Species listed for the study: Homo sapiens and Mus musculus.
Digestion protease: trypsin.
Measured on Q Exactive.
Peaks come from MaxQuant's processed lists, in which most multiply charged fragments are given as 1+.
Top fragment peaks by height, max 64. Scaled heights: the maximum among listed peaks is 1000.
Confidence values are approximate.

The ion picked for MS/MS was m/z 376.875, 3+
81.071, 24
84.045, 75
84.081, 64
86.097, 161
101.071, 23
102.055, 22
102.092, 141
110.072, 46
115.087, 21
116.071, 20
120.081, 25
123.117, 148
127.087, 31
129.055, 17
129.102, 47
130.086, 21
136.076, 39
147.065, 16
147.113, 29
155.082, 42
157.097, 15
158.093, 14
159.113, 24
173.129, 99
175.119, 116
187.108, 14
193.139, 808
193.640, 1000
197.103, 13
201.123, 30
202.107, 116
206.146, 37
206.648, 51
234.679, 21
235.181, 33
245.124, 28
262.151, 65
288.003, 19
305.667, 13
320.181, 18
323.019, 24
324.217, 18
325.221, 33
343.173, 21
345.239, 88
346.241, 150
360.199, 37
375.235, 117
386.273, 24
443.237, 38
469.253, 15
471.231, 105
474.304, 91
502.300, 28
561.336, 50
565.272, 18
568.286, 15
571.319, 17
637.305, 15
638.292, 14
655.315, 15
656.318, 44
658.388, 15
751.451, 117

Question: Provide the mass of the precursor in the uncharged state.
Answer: Multiplying (m/z − 1.00728) by 3 gives a neutral mass of 1127.603 Da.

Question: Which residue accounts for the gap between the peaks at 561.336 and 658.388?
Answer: Peak-to-peak difference 97.052; matches proline (P), residue mass 97.053.

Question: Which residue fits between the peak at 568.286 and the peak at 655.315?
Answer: gap=87.029; residue=serine (S); residue mass=87.032

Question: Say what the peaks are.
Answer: imm E-H2O = 84.045, imm L/I = 86.097, imm Q = 101.071, imm E = 102.055, y(1)-NH3 = 158.093, y(1) = 175.119, b(2)-NH3 = 197.103, y(2)-NH3 = 245.124, y(2) = 262.151, b(3) = 343.173, y(3) = 375.235, a(4) = 443.237, b(4) = 471.231, y(4) = 474.304, y(5) = 561.336, b(5) = 568.286, b(6)-H2O = 637.305, b(6)-NH3 = 638.292, b(6) = 655.315, y(6) = 658.388

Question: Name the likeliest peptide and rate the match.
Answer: GREQPSVLSR
Match confidence: 99%

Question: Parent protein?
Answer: Leucine zipper protein 1 (Luzp1, Q8R4U7, Mus musculus), residues 468 to 477 (not unique: other genes encoding it, 1).

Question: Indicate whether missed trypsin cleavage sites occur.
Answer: Yes: after R2 (1 in all).

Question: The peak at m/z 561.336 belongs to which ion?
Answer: m/z 561.336 = y(5); the last 5 residues (SVLSR), charge 1+.

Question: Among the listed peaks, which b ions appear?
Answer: b3, b4, b5 and b6.